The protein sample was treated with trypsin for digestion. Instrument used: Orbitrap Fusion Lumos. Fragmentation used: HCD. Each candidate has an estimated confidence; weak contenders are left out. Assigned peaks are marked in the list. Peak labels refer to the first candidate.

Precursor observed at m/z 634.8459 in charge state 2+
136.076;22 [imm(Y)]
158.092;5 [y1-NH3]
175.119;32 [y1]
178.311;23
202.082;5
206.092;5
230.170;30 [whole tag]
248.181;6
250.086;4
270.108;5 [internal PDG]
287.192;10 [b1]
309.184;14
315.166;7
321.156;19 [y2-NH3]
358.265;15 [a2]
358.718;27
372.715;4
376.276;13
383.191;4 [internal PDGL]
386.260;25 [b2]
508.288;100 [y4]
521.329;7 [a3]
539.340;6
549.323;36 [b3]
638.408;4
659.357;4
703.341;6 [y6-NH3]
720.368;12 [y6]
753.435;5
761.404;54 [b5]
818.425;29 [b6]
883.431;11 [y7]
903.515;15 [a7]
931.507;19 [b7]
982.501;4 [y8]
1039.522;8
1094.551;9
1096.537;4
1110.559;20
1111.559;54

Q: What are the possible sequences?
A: [TMT6plex]-GVYPDGLYR
How sure: secure, 99%